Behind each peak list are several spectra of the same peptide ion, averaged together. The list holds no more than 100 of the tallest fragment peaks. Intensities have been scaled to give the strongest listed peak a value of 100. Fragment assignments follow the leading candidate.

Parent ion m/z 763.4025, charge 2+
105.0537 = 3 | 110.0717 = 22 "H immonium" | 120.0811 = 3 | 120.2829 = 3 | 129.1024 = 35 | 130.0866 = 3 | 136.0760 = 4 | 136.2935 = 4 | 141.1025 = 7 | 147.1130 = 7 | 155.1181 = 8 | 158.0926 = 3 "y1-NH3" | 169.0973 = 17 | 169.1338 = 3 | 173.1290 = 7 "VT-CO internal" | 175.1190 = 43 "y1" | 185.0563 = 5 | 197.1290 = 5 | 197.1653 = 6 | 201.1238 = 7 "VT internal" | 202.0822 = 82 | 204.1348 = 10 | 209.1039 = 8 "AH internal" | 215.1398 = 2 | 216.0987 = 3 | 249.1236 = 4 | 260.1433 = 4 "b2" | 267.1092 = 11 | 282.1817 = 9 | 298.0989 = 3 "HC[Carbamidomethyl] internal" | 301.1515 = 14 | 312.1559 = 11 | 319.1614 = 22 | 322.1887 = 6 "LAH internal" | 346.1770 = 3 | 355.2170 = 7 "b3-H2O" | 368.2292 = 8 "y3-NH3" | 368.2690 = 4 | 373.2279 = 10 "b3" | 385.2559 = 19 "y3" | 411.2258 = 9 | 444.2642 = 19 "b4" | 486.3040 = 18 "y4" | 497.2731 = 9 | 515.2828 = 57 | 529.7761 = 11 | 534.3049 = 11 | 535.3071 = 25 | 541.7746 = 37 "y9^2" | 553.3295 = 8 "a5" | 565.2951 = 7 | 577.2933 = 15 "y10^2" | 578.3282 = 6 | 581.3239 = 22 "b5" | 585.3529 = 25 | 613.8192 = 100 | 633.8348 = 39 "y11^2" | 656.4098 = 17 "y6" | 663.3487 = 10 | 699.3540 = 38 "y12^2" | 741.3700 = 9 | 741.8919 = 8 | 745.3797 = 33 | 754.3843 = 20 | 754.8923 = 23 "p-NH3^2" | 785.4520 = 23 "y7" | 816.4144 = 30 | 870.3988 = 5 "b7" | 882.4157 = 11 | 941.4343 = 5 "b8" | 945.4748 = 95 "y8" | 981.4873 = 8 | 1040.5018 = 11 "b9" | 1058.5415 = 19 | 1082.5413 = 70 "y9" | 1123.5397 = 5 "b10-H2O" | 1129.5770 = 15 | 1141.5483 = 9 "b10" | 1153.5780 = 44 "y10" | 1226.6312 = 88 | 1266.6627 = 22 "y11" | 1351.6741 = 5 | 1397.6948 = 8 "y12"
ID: KMLAHC[Carbamidomethyl]EAVTPIR
Assignment confidence: high
Share of listed intensity explained: 46% | Bond coverage: 11 of 12 | Protein: Enoyl-[acyl-carrier-protein] reductase [NADH] FabI (fabI, P0AEK4) | Location: 205-217 | Taxon: Escherichia coli | Residues whose order the peaks leave open: P11-I12

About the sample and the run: The sample analysed here came from Escherichia coli. Ion dissociation was performed by HCD.